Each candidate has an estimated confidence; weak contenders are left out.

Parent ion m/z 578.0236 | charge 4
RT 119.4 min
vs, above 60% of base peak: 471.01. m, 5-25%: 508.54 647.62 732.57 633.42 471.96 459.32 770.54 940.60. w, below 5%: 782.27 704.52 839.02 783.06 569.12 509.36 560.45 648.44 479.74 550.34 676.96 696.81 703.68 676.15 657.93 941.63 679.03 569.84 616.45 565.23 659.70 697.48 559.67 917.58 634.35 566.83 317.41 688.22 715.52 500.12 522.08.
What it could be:
* LHGDSPYFVMFGPDIC(pam)GPGTK [40%]
Observed mass: 2308.065 Da
Fragment assignments:
m/z 508.54: y_10++
m/z 647.62: y_12++
m/z 633.42: y_6
m/z 940.60: y_9-H2O
m/z 839.02: b_15++
m/z 634.35: y_6 isotope

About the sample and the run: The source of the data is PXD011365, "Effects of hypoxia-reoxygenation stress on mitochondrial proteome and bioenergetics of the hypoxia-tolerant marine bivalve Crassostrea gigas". The sample was prepared from Magallana gigas. Sample details: material: gill mitochondria; extract: phosphoprotein-enriched mitochondrial proteins. The protease used was trypsin. Fragmentation type: CID. Fragments were measured at unit resolution, so match them within 0.5 m/z.